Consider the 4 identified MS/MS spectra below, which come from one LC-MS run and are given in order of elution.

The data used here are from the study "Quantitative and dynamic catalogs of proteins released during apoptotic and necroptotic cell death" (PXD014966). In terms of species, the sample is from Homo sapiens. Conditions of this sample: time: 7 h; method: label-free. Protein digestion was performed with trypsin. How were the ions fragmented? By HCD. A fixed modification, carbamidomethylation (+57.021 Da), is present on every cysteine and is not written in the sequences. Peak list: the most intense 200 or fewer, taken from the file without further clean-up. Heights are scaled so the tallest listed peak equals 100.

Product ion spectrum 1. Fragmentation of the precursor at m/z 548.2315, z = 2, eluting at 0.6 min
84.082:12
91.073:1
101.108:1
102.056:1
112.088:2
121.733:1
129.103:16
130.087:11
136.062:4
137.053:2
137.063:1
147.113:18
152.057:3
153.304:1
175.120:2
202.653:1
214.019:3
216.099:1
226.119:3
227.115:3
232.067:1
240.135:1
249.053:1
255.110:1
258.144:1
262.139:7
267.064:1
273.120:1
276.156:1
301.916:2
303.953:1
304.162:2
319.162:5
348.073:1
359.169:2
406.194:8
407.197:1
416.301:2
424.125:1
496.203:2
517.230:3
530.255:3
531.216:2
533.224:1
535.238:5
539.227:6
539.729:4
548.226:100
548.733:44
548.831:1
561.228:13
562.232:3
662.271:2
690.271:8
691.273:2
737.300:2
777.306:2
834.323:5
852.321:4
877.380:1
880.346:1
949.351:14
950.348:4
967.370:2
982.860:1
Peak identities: 147.113 = y1, 262.139 = y2, 319.162 = y3, 406.194 = y4, 535.238 = y5, 737.300 = y7, 852.321 = y8, 359.169 = b3, 561.228 = b5, 690.271 = b6, 777.306 = b7, 834.323 = b8, 949.351 = b9, 129.103 = y1-H2O, 130.087 = y1-NH3, 517.230 = y5-H2O, 496.203 = y9-NH3^2, 227.115 = b2-NH3, 662.271 = a6, 539.227 = p-H2O^2, 84.082 = imm(K-NH3), 101.108 = imm(K), 102.056 = imm(E), 112.088 = imm(R-NH3), 407.197 = y4 iso1, 539.729 = p-H2O^2 iso1, 562.232 = b5 iso1, 691.273 = b6 iso1, 950.348 = b9 iso1
Best match: SRDSDESGDK (confident, 99%)
Calculated monoisotopic mass: 1094.4476 Da

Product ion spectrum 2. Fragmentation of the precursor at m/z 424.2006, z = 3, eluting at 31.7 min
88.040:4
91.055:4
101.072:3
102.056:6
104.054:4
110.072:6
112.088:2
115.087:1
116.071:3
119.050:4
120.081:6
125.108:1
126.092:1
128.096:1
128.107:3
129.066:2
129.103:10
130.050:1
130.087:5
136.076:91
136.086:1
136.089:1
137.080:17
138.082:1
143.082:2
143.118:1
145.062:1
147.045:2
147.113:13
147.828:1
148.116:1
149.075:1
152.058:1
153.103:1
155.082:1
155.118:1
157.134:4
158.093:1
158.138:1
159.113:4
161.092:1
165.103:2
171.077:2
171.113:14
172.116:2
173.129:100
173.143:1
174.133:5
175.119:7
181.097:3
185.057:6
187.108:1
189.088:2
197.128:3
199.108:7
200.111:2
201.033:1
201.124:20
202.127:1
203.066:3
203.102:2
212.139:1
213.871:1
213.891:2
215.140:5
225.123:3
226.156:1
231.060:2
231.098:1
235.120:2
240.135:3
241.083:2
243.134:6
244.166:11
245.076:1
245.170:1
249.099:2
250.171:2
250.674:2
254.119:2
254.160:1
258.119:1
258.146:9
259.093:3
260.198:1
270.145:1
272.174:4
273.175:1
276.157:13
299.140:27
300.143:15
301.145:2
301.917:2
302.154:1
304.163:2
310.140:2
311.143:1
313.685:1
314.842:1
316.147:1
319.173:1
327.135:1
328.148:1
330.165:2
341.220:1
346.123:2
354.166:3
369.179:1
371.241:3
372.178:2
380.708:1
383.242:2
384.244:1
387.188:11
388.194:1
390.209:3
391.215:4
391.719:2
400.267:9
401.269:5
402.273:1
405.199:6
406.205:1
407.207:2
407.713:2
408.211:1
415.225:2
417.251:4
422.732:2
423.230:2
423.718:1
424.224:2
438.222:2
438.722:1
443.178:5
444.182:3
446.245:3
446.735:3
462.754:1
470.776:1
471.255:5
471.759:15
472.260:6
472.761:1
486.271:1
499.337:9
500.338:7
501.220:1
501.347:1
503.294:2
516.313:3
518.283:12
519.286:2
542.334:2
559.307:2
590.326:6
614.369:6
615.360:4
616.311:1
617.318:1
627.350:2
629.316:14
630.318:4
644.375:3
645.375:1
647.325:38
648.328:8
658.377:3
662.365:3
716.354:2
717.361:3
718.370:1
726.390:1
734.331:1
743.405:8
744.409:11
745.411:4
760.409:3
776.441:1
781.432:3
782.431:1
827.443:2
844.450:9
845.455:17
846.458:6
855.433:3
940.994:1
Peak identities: 175.119 = y1, 304.163 = y2, 417.251 = y3, 516.313 = y4, 644.375 = y5, 781.432 = y6, 391.215 = y6^2, 231.060 = b2, 158.093 = y1-NH3, 627.350 = y5-NH3, 313.685 = y5-H2O^2, 446.245 = y7-H2O^2, 446.735 = y7-NH3^2, 88.040 = a1, 203.066 = a2, 101.072 = imm(Q), 102.056 = imm(E), 104.054 = imm(M), 110.072 = imm(H), 112.088 = imm(R-NH3), 391.719 = y6^2 iso1, 645.375 = y5 iso1, 782.431 = y6 iso1
Best match: DDMQHQVLER (fairly confident, 90%)
Calculated monoisotopic mass: 1269.5772 Da

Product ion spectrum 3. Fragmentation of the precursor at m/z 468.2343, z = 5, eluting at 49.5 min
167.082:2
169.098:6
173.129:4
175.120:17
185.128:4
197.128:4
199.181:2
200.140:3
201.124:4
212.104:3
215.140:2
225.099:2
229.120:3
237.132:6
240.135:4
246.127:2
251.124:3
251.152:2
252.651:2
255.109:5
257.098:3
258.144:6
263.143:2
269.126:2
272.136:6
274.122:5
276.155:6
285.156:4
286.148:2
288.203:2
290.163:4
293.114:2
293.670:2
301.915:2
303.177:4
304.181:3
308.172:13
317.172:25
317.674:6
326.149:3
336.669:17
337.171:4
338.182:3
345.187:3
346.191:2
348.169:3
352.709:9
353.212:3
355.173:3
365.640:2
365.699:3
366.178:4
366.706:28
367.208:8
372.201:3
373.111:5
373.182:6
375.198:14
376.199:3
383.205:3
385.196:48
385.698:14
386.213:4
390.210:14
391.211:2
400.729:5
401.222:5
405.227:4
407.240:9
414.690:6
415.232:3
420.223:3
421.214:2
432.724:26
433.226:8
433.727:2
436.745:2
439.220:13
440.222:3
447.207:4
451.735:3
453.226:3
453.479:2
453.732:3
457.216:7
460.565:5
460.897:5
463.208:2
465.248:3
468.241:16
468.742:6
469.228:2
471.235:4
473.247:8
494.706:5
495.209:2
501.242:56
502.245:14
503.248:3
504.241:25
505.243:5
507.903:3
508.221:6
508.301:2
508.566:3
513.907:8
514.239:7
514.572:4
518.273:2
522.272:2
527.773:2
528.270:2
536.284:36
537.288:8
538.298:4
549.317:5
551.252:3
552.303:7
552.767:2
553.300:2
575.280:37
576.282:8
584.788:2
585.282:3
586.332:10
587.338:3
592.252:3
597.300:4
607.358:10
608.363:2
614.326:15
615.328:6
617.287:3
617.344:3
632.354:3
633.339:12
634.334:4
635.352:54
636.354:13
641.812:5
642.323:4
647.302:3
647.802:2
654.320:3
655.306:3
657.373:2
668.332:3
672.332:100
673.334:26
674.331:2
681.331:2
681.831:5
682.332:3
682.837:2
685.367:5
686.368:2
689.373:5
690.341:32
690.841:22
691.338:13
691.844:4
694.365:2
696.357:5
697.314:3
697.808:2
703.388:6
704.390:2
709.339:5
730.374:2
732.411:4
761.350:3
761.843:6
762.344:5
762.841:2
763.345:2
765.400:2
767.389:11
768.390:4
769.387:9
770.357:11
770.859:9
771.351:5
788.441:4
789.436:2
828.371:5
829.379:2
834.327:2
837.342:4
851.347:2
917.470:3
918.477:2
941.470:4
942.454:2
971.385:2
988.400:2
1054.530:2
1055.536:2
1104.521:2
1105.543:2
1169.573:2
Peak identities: 276.155 = y2, 439.220 = y3, 552.303 = y4, 689.373 = y5, 345.187 = y5^2, 788.441 = y6, 917.470 = y7, 1054.530 = y8, 527.773 = y8^2, 584.788 = y9^2, 641.812 = y10^2, 690.341 = y11^2, 460.565 = y11^3, 770.357 = y12^2, 513.907 = y12^3, 575.280 = y14^3, 272.136 = b2, 373.182 = b3, 501.242 = b4, 251.124 = b4^2, 614.326 = b5, 685.367 = b6, 1169.573 = b10, 585.282 = b10^2, 642.323 = b11^2, 258.144 = y2-H2O, 421.214 = y3-H2O, 672.332 = y5-NH3, 336.669 = y5-NH3^2, 386.213 = y6-NH3^2, 681.331 = y11-H2O^2, 681.831 = y11-NH3^2, 761.350 = y12-H2O^2, 761.843 = y12-NH3^2, 255.109 = b2-NH3, 355.173 = b3-H2O, 597.300 = b5-NH3, 668.332 = b6-NH3, 941.470 = b8-NH3, 471.235 = b8-NH3^2, 473.247 = a4, 586.332 = a5, 657.373 = a6, 185.128 = int IA, 201.124 = int EV-CO, 212.104 = int PN, 229.120 = int EV, 246.127 = int IC-CO, 251.152 = int HI, 274.122 = int IC, 293.114 = int YE, 326.149 = int PNN, 348.169 = int HEV-H2O, 366.178 = int HEV, 463.208 = int PNNH, 592.252 = int PNNHE, 337.171 = y5-NH3^2 iso1, 440.222 = y3 iso1, 460.897 = y11^3 iso1, 502.245 = b4 iso1, 503.248 = b4 iso2, 514.239 = y12^3 iso1, 514.572 = y12^3 iso2, 528.270 = y8^2 iso1, 587.338 = a5 iso1, 615.328 = b5 iso1, 673.334 = y5-NH3 iso1, 674.331 = y5-NH3 iso2, 682.332 = y11-NH3^2 iso1, 682.837 = y11-NH3^2 iso2, 686.368 = b6 iso1, 690.841 = y11^2 iso1, 691.338 = y11^2 iso2, 691.844 = y11^2 iso3, 762.344 = y12-NH3^2 iso1, 762.841 = y12-NH3^2 iso2, 763.345 = y12-NH3^2 iso3, 770.859 = y12^2 iso1, 918.477 = y7 iso1, 1055.536 = y8 iso1
Best match: DRTQIAICPNNHEVHIYEK (confident, 99%)
Calculated monoisotopic mass: 2336.1332 Da
Further peaks fit a co-eluting peptide: GIHVEVPPAEAER/3 at m/z 468.58, with 175.120 = y1, 308.172 = b3, 375.198 = y3, 407.240 = b4, 504.241 = y4, 536.284 = b5, 635.352 = b6, 732.411 = b7, 769.387 = y7

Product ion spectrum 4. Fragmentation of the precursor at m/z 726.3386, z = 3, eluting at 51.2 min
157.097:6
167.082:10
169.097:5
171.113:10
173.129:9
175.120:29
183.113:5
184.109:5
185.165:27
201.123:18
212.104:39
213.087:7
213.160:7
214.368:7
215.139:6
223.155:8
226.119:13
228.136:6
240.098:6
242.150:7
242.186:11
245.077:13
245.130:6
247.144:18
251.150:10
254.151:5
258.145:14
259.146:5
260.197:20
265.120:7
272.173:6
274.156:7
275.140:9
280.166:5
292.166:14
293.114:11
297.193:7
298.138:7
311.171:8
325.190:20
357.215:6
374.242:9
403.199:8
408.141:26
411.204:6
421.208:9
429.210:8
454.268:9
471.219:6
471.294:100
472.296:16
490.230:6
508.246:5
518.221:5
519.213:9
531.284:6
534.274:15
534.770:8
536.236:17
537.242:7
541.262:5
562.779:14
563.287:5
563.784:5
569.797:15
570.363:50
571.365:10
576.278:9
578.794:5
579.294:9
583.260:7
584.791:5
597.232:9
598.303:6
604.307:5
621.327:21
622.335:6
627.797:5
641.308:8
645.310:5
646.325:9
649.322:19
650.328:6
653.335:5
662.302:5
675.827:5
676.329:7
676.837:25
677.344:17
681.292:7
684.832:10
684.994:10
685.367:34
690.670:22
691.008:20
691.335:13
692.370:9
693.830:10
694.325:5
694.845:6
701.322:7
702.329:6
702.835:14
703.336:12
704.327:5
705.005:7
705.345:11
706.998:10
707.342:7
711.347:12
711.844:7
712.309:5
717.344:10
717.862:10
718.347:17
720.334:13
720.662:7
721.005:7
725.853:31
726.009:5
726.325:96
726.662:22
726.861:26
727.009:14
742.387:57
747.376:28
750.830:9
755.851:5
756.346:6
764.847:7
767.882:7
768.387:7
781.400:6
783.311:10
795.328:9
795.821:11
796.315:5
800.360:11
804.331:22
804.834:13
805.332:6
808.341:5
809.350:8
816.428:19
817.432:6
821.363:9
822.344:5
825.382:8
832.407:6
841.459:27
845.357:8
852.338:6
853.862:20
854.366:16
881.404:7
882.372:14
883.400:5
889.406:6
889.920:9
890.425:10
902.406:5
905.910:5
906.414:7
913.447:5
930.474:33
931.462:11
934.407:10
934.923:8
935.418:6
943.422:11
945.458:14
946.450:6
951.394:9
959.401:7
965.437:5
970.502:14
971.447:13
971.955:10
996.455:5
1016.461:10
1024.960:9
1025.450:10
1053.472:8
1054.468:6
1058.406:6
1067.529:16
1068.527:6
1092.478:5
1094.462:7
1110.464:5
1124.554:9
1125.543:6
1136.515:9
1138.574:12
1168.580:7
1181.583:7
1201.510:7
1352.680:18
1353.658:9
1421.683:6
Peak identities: 260.197 = y2, 374.242 = y3, 471.294 = y4, 570.363 = y5, 816.428 = y7, 930.474 = y8, 1067.529 = y9, 534.274 = y9^2, 1168.580 = y10, 584.791 = y10^2, 684.832 = y12^2, 764.847 = y13^2, 943.422 = y16^2, 1024.960 = y17^2, 292.166 = b2, 421.208 = b3, 536.236 = b4, 649.322 = b5, 809.350 = b6, 1110.464 = b9, 681.292 = b11^2, 804.331 = b13^2, 853.862 = b14^2, 959.401 = b16^2, 242.186 = y2-H2O, 357.215 = y3-NH3, 454.268 = y4-NH3, 913.447 = y8-NH3, 576.278 = y10-NH3^2, 675.827 = y12-H2O^2, 676.329 = y12-NH3^2, 755.851 = y13-H2O^2, 756.346 = y13-NH3^2, 934.923 = y16-NH3^2, 274.156 = b2-H2O, 275.140 = b2-NH3, 403.199 = b3-H2O, 518.221 = b4-H2O, 519.213 = b4-NH3, 1092.478 = b9-H2O, 795.328 = b13-H2O^2, 795.821 = b13-NH3^2, 845.357 = b14-NH3^2, 621.327 = a5, 720.334 = p-H2O^3, 311.171 = int VPN, 325.190 = int PNI, 408.141 = int YED, 472.296 = y4 iso1, 537.242 = b4 iso1, 571.365 = y5 iso1, 622.335 = a5 iso1, 650.328 = b5 iso1, 804.834 = b13^2 iso1, 805.332 = b13^2 iso2, 817.432 = y7 iso1, 854.366 = b14^2 iso1, 935.418 = y16-NH3^2 iso1, 1068.527 = y9 iso1
Best match: KYEDICP(ox)STHNMDVPNIK (confident, 99%)
Calculated monoisotopic mass: 2175.9929 Da